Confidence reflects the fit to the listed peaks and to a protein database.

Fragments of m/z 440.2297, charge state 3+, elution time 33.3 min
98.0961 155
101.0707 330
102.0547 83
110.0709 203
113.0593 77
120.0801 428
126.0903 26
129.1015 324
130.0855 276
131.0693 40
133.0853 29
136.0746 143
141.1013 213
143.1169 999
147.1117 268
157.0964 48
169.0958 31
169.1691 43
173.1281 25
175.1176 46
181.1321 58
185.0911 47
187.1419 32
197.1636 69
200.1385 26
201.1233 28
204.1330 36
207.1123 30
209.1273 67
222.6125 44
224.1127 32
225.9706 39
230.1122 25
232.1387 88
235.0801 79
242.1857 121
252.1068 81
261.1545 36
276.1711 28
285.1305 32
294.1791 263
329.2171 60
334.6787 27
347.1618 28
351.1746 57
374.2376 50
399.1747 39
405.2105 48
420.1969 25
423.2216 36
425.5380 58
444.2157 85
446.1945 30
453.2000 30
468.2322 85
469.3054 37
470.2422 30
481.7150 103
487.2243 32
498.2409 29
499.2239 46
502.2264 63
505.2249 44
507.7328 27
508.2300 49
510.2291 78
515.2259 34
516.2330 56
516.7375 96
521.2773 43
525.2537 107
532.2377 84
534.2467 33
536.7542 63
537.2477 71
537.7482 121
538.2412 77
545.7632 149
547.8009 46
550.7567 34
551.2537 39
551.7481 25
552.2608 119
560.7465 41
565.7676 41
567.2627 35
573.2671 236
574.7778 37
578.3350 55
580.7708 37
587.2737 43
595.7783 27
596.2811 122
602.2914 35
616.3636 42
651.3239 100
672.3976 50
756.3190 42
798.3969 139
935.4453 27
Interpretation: [Carbamidomethyl]-LVNHFVEEFK - 0.70
Measured neutral mass: 1317.667 Da
Labelled peaks: 147.1117 (y1), 294.1791 (y2), 423.2216 (y3), 552.2608 (y4), 651.3239 (y5), 798.3969 (y6), 935.4453 (y7), 468.2322 (y7^2+), 525.2537 (y8^2+), 574.7778 (y9^2+), 521.2773 (b4), 334.6787 (b5^2+), 129.1015 (y1-H2O), 130.0855 (y1-NH3), 276.1711 (y2-H2O), 405.2105 (y3-H2O), 534.2467 (y4-H2O), 516.7375 (y8-NH3^2+), 143.1169 (a1), 242.1857 (a2), 351.1746 (VNH internal), 399.1747 (NHF internal), 498.2409 (VNHF internal), 505.2249 (FVEE internal), 102.0547 (Imm-E), 110.0709 (Imm-H), 120.0801 (Imm-F)

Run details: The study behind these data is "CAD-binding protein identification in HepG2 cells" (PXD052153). The sample is from Homo sapiens. Experimental condition: strain: HepG2; material: cell lysate; genotype: stable expression of FLAG-tagged CAD; treatment: pull-down with bait FLAG-CAD; extract: anti-FLAG M2 affinity purification, on-bead tryptic digest. The sample was digested using trypsin. Mass spectrometer: Q Exactive. Fragmentation method: HCD.